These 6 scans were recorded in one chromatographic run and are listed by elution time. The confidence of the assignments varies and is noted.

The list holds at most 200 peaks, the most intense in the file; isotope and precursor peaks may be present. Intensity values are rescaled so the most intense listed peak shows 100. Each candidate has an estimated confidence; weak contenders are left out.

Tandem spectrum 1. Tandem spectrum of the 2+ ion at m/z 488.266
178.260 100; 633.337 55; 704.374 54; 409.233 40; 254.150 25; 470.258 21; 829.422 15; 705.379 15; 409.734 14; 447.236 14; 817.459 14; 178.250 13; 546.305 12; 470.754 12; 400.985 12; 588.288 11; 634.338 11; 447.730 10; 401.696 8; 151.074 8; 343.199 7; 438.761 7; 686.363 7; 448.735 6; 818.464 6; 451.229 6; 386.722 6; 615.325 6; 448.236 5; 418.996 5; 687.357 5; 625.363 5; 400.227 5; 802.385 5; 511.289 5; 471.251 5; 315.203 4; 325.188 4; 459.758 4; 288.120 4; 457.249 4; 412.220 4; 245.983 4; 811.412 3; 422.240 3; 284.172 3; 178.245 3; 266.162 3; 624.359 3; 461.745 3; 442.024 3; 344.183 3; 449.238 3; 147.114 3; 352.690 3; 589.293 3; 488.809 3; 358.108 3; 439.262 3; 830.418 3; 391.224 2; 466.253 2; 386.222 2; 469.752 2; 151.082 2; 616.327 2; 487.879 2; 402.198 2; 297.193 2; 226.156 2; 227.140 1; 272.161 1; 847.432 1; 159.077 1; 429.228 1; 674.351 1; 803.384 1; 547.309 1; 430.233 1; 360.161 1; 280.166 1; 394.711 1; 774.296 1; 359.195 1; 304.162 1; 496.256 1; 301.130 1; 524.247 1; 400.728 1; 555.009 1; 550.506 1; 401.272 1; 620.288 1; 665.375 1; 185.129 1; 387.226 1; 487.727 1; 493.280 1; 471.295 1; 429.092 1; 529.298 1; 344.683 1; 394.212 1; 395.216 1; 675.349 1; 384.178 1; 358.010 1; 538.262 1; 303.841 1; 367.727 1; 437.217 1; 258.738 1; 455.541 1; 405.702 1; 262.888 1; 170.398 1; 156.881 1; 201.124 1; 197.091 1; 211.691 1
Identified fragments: 147.11 [y1 +K]; 284.17 [y2 +H]; 447.24 [y3 +Y]; 546.31 [y4 +V]; 633.34 [y5 +S]; 704.37 [y6 +A]; 352.69 [y6^2+]; 817.46 [y7 +L]; 409.23 [y7^2+]; 459.76 [y8^2+ +T]; 159.08 [b2 +GT]; 272.16 [b3 +L]; 343.20 [b4 +A]; 529.30 [b6 +SV]; 829.42 [b8 +YH]; 266.16 [y2-H2O]; 429.23 [y3-H2O]; 615.33 [y5-H2O]; 686.36 [y6-H2O]; 400.23 [y7-H2O^2+]; 254.15 [b3-H2O]; 325.19 [b4-H2O]; 412.22 [b5-H2O]; 511.29 [b6-H2O]; 674.35 [b7-H2O]; 811.41 [b8-H2O]; 315.20 [a4]; 185.13 [internal LA]; 301.13 [internal YH]; 400.73 [y7-H2O^2+ isotope]; 409.73 [y7^2+ isotope]; 448.24 [y3 isotope]; 449.24 [y3 2nd isotope]; 547.31 [y4 isotope]; 616.33 [y5-H2O isotope]; 634.34 [y5 isotope]; 675.35 [b7-H2O isotope]; 705.38 [y6 isotope]; 818.46 [y7 isotope]; 830.42 [b8 isotope]
Call: GTLASVYHK
Confidence in the match: 99%
Modifications: none
Formula: C44H70N12O13
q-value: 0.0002

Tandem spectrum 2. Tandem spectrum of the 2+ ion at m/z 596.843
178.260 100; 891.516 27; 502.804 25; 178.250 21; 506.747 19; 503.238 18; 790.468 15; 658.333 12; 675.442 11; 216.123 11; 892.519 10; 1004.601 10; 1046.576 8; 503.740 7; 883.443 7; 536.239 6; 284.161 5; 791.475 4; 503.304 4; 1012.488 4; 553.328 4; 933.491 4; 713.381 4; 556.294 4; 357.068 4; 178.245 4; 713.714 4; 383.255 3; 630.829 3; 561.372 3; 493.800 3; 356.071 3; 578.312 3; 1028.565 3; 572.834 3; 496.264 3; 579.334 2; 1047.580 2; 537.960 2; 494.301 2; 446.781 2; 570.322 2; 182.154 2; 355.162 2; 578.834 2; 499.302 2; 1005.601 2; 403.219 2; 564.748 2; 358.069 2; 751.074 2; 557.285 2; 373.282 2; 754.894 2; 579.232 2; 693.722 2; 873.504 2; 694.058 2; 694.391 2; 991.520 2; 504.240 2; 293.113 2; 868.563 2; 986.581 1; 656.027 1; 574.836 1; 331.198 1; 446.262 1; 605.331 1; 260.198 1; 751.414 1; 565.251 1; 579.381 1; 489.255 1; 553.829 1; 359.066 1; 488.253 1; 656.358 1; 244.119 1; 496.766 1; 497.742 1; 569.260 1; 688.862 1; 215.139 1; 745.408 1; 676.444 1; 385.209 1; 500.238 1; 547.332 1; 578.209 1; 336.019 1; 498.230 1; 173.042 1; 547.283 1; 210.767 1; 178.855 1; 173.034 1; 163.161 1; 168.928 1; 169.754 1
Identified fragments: 260.20 [y2 +LK]; 373.28 [y3 +L]; 675.44 [y6 +SSK]; 790.47 [y7 +D]; 891.52 [y8 +T]; 446.26 [y8^2+]; 1004.60 [y9 +L]; 502.80 [y9^2+]; 553.33 [y10^2+ +T]; 403.22 [b4]; 933.49 [b9]; 1046.58 [b10 +L]; 873.50 [y8-H2O]; 493.80 [y9-H2O^2+]; 284.16 [b3-H2O]; 385.21 [b4-H2O]; 500.24 [b5-H2O]; 1028.57 [b10-H2O]; 494.30 [y9-H2O^2+ isotope]; 503.30 [y9^2+ isotope]; 553.83 [y10^2+ isotope]; 676.44 [y6 isotope]; 791.48 [y7 isotope]; 892.52 [y8 isotope]; 1005.60 [y9 isotope]; 1047.58 [b10 isotope]
Call: STLTDSSKLLK
Confidence in the match: 99%
Modifications: none
Formula: C51H93N13O19
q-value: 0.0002

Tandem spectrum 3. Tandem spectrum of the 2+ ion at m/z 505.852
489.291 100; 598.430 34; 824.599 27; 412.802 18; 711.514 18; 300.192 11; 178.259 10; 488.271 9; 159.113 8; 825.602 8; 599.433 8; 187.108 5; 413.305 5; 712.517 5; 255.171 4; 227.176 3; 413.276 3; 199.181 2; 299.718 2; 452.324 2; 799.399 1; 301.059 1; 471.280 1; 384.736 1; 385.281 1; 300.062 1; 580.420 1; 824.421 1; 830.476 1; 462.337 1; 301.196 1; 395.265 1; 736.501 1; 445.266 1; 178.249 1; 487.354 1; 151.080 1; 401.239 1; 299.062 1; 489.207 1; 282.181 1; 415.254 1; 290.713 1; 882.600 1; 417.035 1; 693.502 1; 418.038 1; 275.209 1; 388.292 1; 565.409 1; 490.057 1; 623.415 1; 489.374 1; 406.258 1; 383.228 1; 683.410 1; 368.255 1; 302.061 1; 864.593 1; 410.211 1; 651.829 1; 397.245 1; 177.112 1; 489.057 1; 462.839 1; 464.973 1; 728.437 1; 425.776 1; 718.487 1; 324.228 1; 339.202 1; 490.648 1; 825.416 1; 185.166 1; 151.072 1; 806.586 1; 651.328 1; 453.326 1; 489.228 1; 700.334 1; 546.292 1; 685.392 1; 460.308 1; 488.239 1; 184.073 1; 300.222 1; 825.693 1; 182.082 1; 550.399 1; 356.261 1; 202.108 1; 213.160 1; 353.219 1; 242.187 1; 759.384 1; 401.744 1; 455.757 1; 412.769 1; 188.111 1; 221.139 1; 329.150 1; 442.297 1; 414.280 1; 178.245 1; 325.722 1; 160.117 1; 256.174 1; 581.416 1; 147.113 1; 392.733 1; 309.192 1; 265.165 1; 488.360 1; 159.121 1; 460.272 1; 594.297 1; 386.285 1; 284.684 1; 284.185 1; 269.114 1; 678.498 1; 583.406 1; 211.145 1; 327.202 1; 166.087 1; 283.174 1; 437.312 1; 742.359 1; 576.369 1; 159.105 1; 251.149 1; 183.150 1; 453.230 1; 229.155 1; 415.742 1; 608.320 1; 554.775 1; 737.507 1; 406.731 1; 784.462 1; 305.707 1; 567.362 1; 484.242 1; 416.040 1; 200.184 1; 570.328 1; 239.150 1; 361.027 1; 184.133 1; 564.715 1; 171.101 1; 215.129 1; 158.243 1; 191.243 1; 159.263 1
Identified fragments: 388.29 [y3 +KKL]; 598.43 [y5 +PI]; 299.72 [y5^2+]; 711.51 [y6 +I]; 356.26 [y6^2+]; 824.60 [y7 +I]; 412.80 [y7^2+]; 462.34 [y8^2+ +V]; 187.11 [b2 +SV]; 300.19 [b3 +I]; 413.28 [b4 +I]; 623.42 [b6 +PI]; 242.19 [y2-H2O]; 282.18 [b3-H2O]; 395.27 [b4-H2O]; 159.11 [a2]; 385.28 [a4]; 183.15 [internal IP-CO]; 185.17 [internal VI-CO]; 199.18 [internal II-CO]; 211.15 [internal IP]; 213.16 [internal VI]; 227.18 [internal II]; 324.23 [internal IIP]; 437.31 [internal IIPI]; 452.32 [internal IPIK]; 160.12 [a2 isotope]; 188.11 [b2 isotope]; 200.18 [internal II-CO isotope]; 300.22 [y5^2+ isotope]; 301.20 [b3 isotope]; 386.29 [a4 isotope]; 413.31 [y7^2+ isotope]; 414.28 [b4 isotope]; 453.33 [internal IPIK isotope]; 462.84 [y8^2+ isotope]; 599.43 [y5 isotope]; 712.52 [y6 isotope]; 825.60 [y7 isotope]
Call: SVIIPIKKL
Confidence in the match: 65%
Alternative assignments: SVILPILKK, probability 10%

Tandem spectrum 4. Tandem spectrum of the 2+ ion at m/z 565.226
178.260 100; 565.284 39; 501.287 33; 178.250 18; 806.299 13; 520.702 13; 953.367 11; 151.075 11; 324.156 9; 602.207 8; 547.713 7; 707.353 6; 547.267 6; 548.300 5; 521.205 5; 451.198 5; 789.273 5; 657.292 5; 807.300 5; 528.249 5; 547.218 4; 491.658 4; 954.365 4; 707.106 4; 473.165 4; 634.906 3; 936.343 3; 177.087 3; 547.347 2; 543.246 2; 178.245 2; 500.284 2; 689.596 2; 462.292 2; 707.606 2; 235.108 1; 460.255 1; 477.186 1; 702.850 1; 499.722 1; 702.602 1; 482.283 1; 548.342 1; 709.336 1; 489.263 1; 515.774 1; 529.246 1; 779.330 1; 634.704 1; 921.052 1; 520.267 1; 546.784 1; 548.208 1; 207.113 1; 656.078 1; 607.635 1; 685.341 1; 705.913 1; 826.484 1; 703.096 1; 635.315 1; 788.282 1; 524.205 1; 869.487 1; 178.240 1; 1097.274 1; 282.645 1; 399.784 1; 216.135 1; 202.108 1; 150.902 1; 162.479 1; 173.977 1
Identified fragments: 177.09 [y2 +SA]; 324.16 [y3 +F]; 528.25 [y5 +GF]; 657.29 [y6 +E]; 473.17 [b4]; 602.21 [b5 +E]; 806.30 [b7 +GF]; 953.37 [b8 +F]; 788.28 [b7-H2O]; 789.27 [b7-NH3]; 936.34 [b8-NH3]; 807.30 [b7 isotope]; 954.37 [b8 isotope]
Call: NDNEEGFFSA
Confidence in the match: 90%
Modifications: none
Formula: C48H64N12O20
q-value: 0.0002

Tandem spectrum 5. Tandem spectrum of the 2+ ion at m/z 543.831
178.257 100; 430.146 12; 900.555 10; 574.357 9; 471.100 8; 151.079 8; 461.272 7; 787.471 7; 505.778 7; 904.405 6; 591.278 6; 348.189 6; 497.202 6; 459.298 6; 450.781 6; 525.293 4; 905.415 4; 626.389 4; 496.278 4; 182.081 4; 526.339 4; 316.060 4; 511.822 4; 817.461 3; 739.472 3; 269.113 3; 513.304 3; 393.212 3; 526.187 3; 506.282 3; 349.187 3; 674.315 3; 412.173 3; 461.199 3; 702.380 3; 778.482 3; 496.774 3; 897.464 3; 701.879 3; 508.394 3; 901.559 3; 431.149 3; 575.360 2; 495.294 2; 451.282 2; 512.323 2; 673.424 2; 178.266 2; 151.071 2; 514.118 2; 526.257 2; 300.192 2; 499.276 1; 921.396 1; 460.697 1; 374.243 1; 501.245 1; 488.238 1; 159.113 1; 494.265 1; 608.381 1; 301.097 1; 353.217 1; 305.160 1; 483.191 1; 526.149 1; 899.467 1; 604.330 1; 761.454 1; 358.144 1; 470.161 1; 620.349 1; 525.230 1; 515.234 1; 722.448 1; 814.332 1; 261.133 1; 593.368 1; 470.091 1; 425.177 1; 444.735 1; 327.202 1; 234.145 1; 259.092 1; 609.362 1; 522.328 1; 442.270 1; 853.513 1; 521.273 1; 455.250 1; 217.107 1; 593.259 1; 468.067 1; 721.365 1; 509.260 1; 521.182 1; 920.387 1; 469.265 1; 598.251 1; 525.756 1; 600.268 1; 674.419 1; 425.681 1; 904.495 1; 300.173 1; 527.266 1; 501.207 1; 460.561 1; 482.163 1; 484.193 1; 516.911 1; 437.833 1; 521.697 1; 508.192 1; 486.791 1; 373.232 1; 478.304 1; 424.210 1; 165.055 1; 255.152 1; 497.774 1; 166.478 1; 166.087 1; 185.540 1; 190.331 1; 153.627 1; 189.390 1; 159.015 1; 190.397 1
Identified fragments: 234.15 [y2 +SK]; 348.19 [y3 +N]; 461.27 [y4 +I]; 574.36 [y5 +L]; 673.42 [y6 +V]; 787.47 [y7 +N]; 900.56 [y8 +I]; 450.78 [y8^2+]; 300.19 [b3 +SVI]; 513.30 [b5 +NV]; 626.39 [b6 +L]; 739.47 [b7 +I]; 853.51 [b8 +N]; 442.27 [y8-NH3^2+]; 495.29 [b5-H2O]; 496.28 [b5-NH3]; 608.38 [b6-H2O]; 609.36 [b6-NH3]; 722.45 [b7-NH3]; 159.11 [a2]; 327.20 [internal VIN]; 451.28 [y8^2+ isotope]; 575.36 [y5 isotope]; 901.56 [y8 isotope]
Call: SVINVLINSK
Confidence in the match: 99%
Modifications: none
Formula: C48H87N13O15
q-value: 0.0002

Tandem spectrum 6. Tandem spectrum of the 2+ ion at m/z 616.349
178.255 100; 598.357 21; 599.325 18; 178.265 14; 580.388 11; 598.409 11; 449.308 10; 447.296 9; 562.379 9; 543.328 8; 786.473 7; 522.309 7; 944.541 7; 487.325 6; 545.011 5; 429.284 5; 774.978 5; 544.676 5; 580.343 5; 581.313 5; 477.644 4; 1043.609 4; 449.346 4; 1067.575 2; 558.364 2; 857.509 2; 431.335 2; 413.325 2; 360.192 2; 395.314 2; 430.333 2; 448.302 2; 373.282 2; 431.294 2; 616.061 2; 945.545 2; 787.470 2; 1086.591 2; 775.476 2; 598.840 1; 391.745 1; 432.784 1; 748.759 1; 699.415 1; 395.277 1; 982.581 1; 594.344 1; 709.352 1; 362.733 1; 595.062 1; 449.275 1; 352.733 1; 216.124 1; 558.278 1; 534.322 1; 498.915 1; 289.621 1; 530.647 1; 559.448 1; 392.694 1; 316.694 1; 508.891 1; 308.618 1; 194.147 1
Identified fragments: 373.28 [y3 +LLK]; 487.33 [y4 +N]; 558.36 [y5 +A]; 786.47 [y7 +DL]; 857.51 [y8 +A]; 944.54 [y9 +S]; 1043.61 [y10 +V]; 522.31 [y10^2+]; 1067.58 [b11-H2O]; 787.47 [y7 isotope]; 945.55 [y9 isotope]
Call: STVSADLANLLK
Confidence in the match: 90%
Modifications: none
Formula: C53H94N14O19
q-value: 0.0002

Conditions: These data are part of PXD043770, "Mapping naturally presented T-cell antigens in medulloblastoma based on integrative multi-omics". The sample material stems from Homo sapiens. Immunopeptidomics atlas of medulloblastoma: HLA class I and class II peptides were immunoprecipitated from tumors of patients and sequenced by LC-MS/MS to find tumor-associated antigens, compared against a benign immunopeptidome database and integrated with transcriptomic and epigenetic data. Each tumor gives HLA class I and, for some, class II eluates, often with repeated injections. Sample conditions: material: brain tumor tissue; clinical group: medulloblastoma; extract: HLA class I immunoprecipitation (W6/32). These peptides were analyzed without prior protease digestion. Acquisition details: instrument Orbitrap Fusion Lumos, fragmentation CID.